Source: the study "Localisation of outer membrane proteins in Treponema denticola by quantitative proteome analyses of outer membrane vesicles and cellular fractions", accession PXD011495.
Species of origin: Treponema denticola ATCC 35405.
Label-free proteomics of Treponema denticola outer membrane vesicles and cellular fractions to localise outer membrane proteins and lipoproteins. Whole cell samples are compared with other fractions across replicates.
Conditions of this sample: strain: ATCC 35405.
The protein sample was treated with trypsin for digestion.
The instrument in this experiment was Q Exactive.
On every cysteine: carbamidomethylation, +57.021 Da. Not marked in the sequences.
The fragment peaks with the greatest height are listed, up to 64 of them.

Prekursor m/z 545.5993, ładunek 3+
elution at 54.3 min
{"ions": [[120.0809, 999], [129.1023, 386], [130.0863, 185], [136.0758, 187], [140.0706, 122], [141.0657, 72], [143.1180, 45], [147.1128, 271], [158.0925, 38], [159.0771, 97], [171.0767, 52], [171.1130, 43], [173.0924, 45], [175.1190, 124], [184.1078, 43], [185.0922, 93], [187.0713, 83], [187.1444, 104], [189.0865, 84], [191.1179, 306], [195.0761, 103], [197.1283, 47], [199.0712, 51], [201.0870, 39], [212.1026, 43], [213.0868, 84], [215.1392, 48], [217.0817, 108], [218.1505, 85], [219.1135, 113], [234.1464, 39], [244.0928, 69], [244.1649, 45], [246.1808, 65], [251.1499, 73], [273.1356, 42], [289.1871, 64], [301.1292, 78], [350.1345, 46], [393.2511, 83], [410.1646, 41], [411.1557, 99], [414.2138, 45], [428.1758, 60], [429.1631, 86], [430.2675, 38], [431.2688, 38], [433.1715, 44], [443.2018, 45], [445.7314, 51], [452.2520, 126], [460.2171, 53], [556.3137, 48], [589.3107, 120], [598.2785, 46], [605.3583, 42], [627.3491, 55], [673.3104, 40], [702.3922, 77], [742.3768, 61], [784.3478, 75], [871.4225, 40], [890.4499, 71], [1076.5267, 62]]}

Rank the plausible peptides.
QTDTLGEGMLHYAAK, secure, 99%

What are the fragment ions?
147.1128 [y_1] | 218.1505 [y_2] | 289.1871 [y_3] | 452.2520 [y_4] | 589.3107 [y_5] | 702.3922 [y_6] | 890.4499 [y_8] | 445.7314 [y_8++] | 1076.5267 [y_10] | 129.1023 [y_1-H2O] | 130.0863 [y_1-NH3] | 212.1026 [b_2-H2O] | 213.0868 [b_2-NH3] | 428.1758 [b_4-H2O] | 429.1631 [b_4-NH3] | 598.2785 [b_6-H2O] | 784.3478 [b_8-H2O] | 244.0928 [internal GEG] | 414.2138 [internal LHY] | 443.2018 [internal HYAA] | 136.0758 [immonium Y]

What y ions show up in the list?
y1, y2, y3, y4, y5, y6, y8 and y10.

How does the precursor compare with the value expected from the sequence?
That is an error of -0.6 ppm, since the calculated m/z is 545.5996.